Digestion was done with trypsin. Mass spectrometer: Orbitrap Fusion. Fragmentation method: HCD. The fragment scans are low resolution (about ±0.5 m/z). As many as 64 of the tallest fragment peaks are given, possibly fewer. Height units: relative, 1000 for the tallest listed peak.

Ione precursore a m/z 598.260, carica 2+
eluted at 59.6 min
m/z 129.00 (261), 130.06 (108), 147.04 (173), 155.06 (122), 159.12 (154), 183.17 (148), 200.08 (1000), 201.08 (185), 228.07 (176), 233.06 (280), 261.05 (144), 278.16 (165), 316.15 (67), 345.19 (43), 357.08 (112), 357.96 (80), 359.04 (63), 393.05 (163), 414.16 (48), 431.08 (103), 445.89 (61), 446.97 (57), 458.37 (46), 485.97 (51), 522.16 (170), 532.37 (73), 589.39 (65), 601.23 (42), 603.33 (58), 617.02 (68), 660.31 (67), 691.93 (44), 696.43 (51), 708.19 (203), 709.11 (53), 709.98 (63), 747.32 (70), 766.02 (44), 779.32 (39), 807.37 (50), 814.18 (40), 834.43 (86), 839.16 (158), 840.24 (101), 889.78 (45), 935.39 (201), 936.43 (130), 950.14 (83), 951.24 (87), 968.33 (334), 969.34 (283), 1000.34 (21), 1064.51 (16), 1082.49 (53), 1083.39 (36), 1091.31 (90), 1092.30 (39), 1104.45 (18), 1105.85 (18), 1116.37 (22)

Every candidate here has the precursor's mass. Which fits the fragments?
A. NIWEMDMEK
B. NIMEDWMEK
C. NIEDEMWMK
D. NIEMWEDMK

D

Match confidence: confident, 99%
Fragment annotation:
129.00 y1-H2O
147.04 y1
159.12 imm W
200.08 a2
228.07 b2
261.05 y2-NH3
278.16 y2
357.08 b3
393.05 y3
522.16 y4
589.39 parent-H2O++
708.19 y5
709.11 y5 13C
839.16 y6
840.24 y6 13C
951.24 y7-NH3
968.33 y7